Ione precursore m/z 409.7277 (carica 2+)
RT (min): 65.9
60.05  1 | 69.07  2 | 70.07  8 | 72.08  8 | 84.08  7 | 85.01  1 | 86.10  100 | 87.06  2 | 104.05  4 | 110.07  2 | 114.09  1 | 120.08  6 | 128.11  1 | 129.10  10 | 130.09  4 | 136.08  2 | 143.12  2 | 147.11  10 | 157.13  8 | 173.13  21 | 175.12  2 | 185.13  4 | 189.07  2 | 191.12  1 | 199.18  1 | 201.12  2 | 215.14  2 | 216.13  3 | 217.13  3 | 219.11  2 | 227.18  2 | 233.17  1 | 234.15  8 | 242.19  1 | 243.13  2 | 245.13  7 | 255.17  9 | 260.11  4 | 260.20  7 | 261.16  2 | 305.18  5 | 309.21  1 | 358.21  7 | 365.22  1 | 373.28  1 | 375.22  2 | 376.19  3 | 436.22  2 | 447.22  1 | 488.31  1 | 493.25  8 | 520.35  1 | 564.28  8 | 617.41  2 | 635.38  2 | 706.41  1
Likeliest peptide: (+27.99)-ILAGMASK
Estimated confidence: 0.85
Alternative assignments: something else, 0.15
Modified residues: formylation on the N-terminus; Intensity explained: 64%; Source protein: Nitrite oxidoreductase subunit A (narG, Q1PZD8); Position in protein: 737-744; Residues whose order the peaks leave open: I1-L2
Annotation: immonium S 60.05, immonium K-NH3 84.08, immonium L/I 86.10, immonium M 104.05, a1+ 114.09, y1-H2O+ 129.10, y1-NH3+ 130.09, y1+ 147.11, LA-CO internal 157.13, LA internal 185.13, GM internal 189.07, y2-H2O+ 216.13, a2+ 227.18, y2+ 234.15, b2+ 255.17, AGM internal 260.11, y3+ 305.18, b4-H2O+ 365.22, y4+ 436.22, y5+ 493.25, y6+ 564.28

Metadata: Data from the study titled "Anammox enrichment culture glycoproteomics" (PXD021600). The study covers Candidatus Kuenenia stuttgartensis and Candidatus Brocadia sapporoensis. Experimental condition: material: enrichment culture biomass. The protein sample was treated with trypsin for digestion. Mass spectrometer: Q Exactive. Fragmentation method: HCD.